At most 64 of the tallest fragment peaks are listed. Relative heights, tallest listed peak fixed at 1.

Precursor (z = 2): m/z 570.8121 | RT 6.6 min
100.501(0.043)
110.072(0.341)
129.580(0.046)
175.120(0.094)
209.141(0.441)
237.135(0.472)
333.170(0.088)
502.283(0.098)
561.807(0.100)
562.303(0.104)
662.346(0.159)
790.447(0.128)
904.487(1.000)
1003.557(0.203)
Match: HVNKTESAVR (0.99)
Modifications: none
Molecular formula: C47H81N17O16
Precursor mass error: +4.3 ppm
Explained intensity: 97%
Bonds covered: 5 of 9
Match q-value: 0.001
Neutral mass: 1139.610 Da
Specificity: one end was not made by the enzyme
Stretches of unproven order: T5-V9
Marked peaks: y1+ at 175.120; y6+ at 662.346; y7+ at 790.447; y8+ at 904.487; y9+ at 1003.557; y9++ at 502.283; b2+ at 237.135; b3-H2O+ at 333.170; a2+ at 209.141; p-H2O++ at 561.807; p-NH3++ at 562.303; imm. H at 110.072

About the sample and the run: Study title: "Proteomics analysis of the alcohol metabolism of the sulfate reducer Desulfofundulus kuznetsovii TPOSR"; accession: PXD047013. The sample under study is from Desulfofundulus sp. TPOSR. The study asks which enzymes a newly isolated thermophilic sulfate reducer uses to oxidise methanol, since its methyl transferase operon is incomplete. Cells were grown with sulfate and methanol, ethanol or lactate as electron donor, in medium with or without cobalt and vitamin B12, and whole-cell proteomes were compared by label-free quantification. Conditions of this sample: strain: TPOSR (DSM 110707); genome: GCF_011393055.1; material: cells; treatment: lactate (20 mM) as electron donor; time: mid-exponential phase. Digestion enzyme: trypsin. The fragmentation method was HCD, and the measurements were made on Orbitrap Exploris 480.